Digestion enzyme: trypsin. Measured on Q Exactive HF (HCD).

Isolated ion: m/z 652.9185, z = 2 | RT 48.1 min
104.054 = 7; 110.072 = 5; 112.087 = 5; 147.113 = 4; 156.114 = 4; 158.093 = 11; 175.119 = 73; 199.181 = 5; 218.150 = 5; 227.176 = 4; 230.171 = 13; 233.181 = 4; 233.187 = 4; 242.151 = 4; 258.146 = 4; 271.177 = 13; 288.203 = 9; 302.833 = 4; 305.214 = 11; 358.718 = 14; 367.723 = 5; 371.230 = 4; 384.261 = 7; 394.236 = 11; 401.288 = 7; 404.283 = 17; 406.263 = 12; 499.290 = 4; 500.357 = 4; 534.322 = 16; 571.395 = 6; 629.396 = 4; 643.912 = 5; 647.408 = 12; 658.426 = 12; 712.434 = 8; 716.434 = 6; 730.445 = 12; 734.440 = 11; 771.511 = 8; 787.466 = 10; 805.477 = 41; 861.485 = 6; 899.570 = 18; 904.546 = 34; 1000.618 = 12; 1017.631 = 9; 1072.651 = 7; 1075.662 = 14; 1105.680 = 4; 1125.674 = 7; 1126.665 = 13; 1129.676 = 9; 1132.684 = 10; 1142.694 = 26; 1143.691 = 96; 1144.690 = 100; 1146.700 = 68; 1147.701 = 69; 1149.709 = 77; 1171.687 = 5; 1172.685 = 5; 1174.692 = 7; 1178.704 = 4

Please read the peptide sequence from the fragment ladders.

The precursor has m/z 652.9185 and charge 2+, which gives a neutral mass of 1303.822 Da.

The y-ion series, read from the C-terminus, with a start of 19.018 (water plus a proton):
y1 175.119: +156.101 = R
y2 288.203: +113.084 = L/I
y3 401.288: +113.085 = L/I
y4 500.357: +99.069 = V
y5 571.395: +71.038 = A
y6 658.426: +87.031 = S
y7 771.511: +113.085 = L/I
y8 899.570: +128.059 = Q
Final y -> MH+: 405.26 = T with the terminal +304.21

b series, N-terminal residue first, counted from a proton (1.007):
b1 406.263: +405.256 = T with the terminal +304.21
b2 534.322: +128.059 = Q
b3 647.408: +113.086 = L/I
b4 734.440: +87.032 = S
b5 805.477: +71.037 = A
b6 904.546: +99.069 = V
b7 1017.631: +113.085 = L/I
Mass difference, last b ion to MH+ minus H2O: 269.19 = a gap consistent with L/I + R

It matches [TMTpro]-TQLSAVLLR, which is 1303.815 Da by calculation. The masses do not tell L from I, so that choice is not read from the ladders.

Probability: 99%
Annotation:
| m/z | ion |
|---|---|
| 175.119 | y1 |
| 288.203 | y2 |
| 401.288 | y3 |
| 500.357 | y4 |
| 571.395 | y5 |
| 658.426 | y6 |
| 771.511 | y7 |
| 899.570 | y8 |
| 406.263 | b1 |
| 534.322 | b2 |
| 647.408 | b3 |
| 734.440 | b4 |
| 805.477 | b5 |
| 904.546 | b6 |
| 1017.631 | b7 |
| 158.093 | y1-NH3 |
| 271.177 | y2-NH3 |
| 384.261 | y3-NH3 |
| 629.396 | b3-H2O |
| 716.434 | b4-H2O |
| 787.466 | b5-H2O |
| 643.912 | p-H2O 2+ |
| 258.146 | internal SAV |
| 371.230 | internal LSAV |
| 112.087 | immonium R-NH3 |
| 305.214 | tag ion |